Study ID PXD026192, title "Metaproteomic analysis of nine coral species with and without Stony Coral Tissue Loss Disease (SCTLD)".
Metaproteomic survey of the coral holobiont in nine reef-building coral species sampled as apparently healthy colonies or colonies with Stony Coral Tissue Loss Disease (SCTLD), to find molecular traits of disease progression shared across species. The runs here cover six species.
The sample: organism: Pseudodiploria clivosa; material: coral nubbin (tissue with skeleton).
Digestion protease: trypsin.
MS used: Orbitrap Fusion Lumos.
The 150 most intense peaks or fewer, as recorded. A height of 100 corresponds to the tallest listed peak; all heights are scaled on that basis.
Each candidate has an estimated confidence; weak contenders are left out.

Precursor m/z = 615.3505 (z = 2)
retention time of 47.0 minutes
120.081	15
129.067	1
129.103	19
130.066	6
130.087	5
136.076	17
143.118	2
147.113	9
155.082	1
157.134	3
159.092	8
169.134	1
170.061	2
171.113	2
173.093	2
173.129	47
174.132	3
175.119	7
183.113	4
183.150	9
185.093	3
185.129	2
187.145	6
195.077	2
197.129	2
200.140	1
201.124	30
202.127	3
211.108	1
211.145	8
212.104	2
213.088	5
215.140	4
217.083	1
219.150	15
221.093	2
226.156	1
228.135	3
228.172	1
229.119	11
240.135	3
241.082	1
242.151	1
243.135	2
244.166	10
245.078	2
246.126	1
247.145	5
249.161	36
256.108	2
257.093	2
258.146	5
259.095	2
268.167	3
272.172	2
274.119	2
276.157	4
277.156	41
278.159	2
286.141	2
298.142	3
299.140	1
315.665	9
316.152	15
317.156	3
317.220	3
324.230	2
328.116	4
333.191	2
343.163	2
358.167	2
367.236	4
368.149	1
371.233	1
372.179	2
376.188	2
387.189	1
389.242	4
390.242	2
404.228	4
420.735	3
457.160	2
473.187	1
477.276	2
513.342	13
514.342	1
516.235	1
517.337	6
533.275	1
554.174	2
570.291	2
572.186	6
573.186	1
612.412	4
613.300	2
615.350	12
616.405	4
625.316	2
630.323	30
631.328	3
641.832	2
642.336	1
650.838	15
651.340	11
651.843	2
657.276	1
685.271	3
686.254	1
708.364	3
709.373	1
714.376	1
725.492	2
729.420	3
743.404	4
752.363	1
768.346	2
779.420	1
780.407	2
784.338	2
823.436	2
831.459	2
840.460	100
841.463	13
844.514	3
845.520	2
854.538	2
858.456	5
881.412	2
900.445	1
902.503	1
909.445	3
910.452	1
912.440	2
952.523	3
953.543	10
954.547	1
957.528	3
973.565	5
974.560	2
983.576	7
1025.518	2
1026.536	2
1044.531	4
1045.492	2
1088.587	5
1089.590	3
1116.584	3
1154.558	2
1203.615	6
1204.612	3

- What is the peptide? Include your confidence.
  LYIPLPEASAR
P(correct): 0.95

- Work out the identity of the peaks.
  136.076	Y immonium
175.119	y1
249.161	a2
277.156	b2
278.159	b2 iso1
298.142	internal-PEA
315.665	y6++
324.230	internal-IPL
333.191	y3
404.228	y4
420.735	y8++
477.276	y9++
533.275	y5
613.300	y6-NH3
615.350	precursor++
630.323	y6
631.328	y6 iso1
743.404	y7
823.436	y8-NH3
840.460	y8
841.463	y8 iso1
953.543	y9
954.547	y9 iso1